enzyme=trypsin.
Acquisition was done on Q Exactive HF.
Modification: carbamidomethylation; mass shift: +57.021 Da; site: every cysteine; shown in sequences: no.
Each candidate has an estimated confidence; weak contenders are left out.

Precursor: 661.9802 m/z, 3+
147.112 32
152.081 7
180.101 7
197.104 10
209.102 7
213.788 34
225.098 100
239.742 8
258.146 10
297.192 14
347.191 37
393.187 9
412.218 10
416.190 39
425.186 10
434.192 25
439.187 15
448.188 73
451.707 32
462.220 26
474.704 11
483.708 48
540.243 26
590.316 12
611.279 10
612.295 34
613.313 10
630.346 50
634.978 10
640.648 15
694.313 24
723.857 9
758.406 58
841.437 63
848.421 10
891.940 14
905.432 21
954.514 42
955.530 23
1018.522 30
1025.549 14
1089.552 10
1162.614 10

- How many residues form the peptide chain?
  Its length is 18 residues.

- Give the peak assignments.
  y1 = 147.112; y3 = 347.191; y4 = 462.220; y5 = 590.316; y7 = 758.406; y8 = 905.432; y9 = 1018.522; y10 = 1089.552; b2 = 225.098; b5 = 540.243; b6 = 611.279; b8++ = 448.188; b9++ = 483.708; y2-H2O = 258.146; y8-CH4SO = 841.437; y11-CH4SO = 1162.614; b4-H2O = 393.187; b7-CH4SO = 694.313; b8-H2O++ = 439.187; b9-H2O++ = 474.704; a2 = 197.104; p-CH4SO+++ = 640.648; int HA = 209.102; int PAK = 297.192; int PAKD = 412.218; int PAKDAE = 612.295

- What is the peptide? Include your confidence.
  #1 HSSVEAM[Oxidation]HAIM[Oxidation]PAKDAEK 99%

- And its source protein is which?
  Vitellogenin domain-containing protein (DPMN_192633, A0A9D4BFA6), residues 372 to 389.

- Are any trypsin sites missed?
  n = 1; after K14.

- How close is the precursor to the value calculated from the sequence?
  Computed m/z 661.9803, giving -0.1 ppm error.

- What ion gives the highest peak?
  The ion at m/z 225.098 is b2, corresponding to the first 2 residues (HS), charge 1+.